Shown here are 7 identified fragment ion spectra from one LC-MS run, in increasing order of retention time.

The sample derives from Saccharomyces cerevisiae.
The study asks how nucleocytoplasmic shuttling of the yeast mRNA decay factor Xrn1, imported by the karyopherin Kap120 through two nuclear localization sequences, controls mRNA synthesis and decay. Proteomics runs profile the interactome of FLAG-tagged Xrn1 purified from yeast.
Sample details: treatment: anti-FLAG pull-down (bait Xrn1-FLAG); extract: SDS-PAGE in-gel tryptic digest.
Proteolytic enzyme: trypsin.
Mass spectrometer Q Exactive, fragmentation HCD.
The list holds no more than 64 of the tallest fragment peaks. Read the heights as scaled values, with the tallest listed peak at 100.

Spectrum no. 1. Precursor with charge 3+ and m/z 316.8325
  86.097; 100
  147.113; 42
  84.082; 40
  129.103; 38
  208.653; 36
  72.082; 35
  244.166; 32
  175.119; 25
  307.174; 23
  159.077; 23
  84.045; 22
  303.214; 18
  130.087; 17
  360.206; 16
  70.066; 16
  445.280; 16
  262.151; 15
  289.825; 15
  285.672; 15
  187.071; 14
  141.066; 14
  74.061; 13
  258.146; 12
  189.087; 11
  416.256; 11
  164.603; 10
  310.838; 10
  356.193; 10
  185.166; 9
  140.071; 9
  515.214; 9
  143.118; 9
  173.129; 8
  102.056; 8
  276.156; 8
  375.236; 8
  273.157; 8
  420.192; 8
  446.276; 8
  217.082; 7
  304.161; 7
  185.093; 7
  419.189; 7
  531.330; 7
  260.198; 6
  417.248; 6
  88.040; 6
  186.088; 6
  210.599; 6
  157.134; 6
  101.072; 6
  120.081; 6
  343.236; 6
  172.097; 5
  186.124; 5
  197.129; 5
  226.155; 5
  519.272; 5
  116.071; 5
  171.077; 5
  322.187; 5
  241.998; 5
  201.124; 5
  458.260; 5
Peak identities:
imm(P) 70.066
imm(V) 72.082
y(1)++ 74.061
imm(K-NH3) 84.082
imm(D) 88.040
y(1)-H2O 129.103
y(1)-NH3 130.087
y(1) 147.113
b(2) 186.124
b(4)++ 210.599
y(2)-H2O 226.155
y(2) 244.166
b(3) 273.157
y(3) 343.236
b(4)-CH4SO 356.193
b(4) 420.192
y(4) 458.260
Candidates: {"KGSM(+15.99)ADVPK": "confident, 99%"}
Order taken from the database: K1-G2

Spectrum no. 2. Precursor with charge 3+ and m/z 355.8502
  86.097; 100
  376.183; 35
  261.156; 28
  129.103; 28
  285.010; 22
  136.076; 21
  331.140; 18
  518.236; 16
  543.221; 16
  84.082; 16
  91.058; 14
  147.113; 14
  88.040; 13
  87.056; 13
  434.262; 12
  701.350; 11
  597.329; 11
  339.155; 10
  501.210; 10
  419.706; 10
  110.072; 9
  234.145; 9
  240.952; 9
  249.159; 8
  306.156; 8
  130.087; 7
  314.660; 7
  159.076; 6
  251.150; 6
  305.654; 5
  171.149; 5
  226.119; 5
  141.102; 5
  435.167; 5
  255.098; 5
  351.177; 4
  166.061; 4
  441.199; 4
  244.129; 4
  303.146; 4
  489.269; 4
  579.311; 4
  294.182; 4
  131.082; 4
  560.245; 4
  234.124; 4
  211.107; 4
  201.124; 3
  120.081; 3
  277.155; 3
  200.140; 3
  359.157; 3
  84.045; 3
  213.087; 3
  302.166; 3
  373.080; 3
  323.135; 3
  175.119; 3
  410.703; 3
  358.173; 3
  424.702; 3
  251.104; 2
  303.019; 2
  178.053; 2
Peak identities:
imm(K-NH3) 84.082
imm(L/I) 86.097
a(1) 87.056
imm(D) 88.040
imm(H) 110.072
y(1)-H2O 129.103
y(1)-NH3 130.087
y(2)++ 131.082
y(1) 147.113
a(2) 200.140
b(2)-NH3 211.107
internal-PD 213.087
y(2)-NH3 244.129
internal-LH 251.150
y(2) 261.156
y(6)++ 351.177
y(3)-H2O 358.173
y(3)-NH3 359.157
y(3) 376.183
y(7)-H2O++ 410.703
y(7)++ 419.706
internal-PDID 441.199
y(4) 489.269
b(5)-NH3 560.245
y(6) 701.350
Candidates: {"NLHPDIDNK": "confident, 99%"}
Protein match: Polyadenylate-binding protein, cytoplasmic and nuclear (PAB1, P04147) | Protein positions: 132-140 | Species: Saccharomyces cerevisiae | Order taken from the database: N1-L2, P4-D5

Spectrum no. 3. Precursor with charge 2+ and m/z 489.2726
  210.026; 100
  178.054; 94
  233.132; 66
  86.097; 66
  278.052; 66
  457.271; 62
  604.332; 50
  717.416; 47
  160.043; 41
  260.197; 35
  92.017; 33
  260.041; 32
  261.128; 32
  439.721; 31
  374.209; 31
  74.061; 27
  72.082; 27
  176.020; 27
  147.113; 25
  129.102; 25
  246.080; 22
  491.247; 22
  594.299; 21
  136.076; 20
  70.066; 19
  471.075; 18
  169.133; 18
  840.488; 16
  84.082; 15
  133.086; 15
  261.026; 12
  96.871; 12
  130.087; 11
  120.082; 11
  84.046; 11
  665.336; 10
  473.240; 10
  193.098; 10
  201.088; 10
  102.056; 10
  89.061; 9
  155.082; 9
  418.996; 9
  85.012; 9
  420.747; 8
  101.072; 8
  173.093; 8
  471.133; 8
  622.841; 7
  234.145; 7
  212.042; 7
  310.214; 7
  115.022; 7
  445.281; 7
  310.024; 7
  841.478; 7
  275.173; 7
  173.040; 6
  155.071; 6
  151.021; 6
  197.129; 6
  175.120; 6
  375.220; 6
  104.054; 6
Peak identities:
imm(E-H2O) 84.046
imm(K-NH3) 84.082
imm(L/I) 86.097
imm(Q) 101.072
imm(E) 102.056
imm(M) 104.054
y(1)-H2O 129.102
y(1)-NH3 130.087
y(1) 147.113
b(2)-CH4SO 197.129
a(2) 233.132
y(2) 234.145
b(2) 261.128
b(3)-CH4SO 310.214
b(3) 374.209
p-CH4SO++ 457.271
y(4)-H2O 473.240
y(4) 491.247
y(5) 604.332
y(6) 717.416
Candidates: {"M(+15.99)LIIEQSK": "confident, 99%"}
Protein match: T-complex protein 1 subunit epsilon (CCT5, P40413) | Protein positions: 392-399 | Species: Saccharomyces cerevisiae | Order taken from the database: M1-L2, E5-Q6

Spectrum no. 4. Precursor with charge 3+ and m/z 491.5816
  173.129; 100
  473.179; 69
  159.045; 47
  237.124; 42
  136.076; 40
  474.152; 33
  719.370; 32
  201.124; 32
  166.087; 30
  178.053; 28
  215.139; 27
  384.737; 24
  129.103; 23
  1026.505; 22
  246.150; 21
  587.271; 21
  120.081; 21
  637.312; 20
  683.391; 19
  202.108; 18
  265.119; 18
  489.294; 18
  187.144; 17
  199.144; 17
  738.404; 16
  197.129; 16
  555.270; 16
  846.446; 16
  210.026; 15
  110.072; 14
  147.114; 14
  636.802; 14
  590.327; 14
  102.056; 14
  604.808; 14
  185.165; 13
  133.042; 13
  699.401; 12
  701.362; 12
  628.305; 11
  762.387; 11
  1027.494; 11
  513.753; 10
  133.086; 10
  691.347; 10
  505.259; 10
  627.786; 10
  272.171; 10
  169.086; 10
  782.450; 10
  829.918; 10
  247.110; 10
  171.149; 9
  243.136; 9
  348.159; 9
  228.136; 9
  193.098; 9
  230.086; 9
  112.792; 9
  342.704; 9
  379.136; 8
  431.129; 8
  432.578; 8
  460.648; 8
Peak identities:
y(1)-H2O 129.103
imm(Y) 136.076
y(1) 147.114
a(2) 173.129
b(2) 201.124
internal-VM(+15.99)T 348.159
y(3) 489.294
y(8)++ 513.753
y(9)-CH4SO++ 555.270
y(9)++ 587.271
y(10)-CH4SO++ 604.808
y(10)++ 636.802
y(5) 691.347
y(6) 762.387
y(8) 1026.505
Candidates: {"SIVM(+15.99)TYASDWRK": "confident, 99%"}
Protein match: Isoleucine--tRNA ligase, cytoplasmic (ILS1, P09436) | Protein positions: 121-132 | Species: Saccharomyces cerevisiae | Order taken from the database: S1-I2, T5-Y6, S8-D9, W10-R11

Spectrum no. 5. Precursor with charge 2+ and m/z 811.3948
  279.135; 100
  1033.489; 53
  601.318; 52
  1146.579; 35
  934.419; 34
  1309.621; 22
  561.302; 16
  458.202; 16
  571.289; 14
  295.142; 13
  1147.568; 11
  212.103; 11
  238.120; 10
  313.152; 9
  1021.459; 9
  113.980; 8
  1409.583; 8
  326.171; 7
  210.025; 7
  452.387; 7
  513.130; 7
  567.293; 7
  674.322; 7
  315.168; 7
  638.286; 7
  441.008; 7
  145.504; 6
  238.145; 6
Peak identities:
b(3) 212.103
b(4)-H2O 295.142
b(4) 313.152
internal-PEV 326.171
b(5)-H2O 458.202
b(6)-H2O 571.289
y(5) 601.318
y(8) 934.419
b(10) 1021.459
y(9) 1033.489
y(10) 1146.579
y(11) 1309.621
Candidates: {"GPGTYIVSMDPEVEK": "fairly confident, 90%"}
Protein match: RNA polymerase-associated protein LEO1 (LEO1, P38439) | Protein positions: 317-331 | Species: Saccharomyces cerevisiae | Order taken from the database: G1-G3, S8-D10, P11-K15

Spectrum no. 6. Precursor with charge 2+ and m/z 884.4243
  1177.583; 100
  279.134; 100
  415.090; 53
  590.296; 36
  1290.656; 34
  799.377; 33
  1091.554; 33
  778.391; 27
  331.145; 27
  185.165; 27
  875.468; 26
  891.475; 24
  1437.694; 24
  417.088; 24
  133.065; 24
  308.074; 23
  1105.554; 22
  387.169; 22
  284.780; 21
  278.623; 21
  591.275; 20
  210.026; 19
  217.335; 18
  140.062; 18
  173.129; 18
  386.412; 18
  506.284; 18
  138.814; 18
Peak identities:
b(3) 331.145
y(5) 590.296
y(14)++ 799.377
y(8) 875.468
y(11) 1177.583
y(12) 1290.656
y(13) 1437.694
Candidates: {"AVC(+57.02)M(+15.99)LSNTTAIADAWK": "fairly confident, 90%"}
Protein match: Tubulin alpha-3 chain (TUB3, P09734) | Protein positions: 375-390 | Species: Saccharomyces cerevisiae | Order taken from the database: A1-V2, S6-T8, T9-I11, A12-K16

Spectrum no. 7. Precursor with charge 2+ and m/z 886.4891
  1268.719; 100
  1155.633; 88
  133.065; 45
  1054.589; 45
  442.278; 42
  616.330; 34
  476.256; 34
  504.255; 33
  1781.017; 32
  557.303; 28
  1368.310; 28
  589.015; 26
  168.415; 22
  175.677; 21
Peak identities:
y(4) 442.278
a(5) 476.256
b(5) 504.255
y(5) 557.303
y(10) 1054.589
y(11) 1155.633
y(12) 1268.719
Candidates: {"VTM(+15.99)GVITGDILVDGIPR": "fairly confident, 90%"}
Protein match: Multidrug transporter (PDR5, A6ZNZ7) | Protein positions: 922-938 | Species: Saccharomyces cerevisiae | Order taken from the database: V1-V5, G8-V12, G14-R17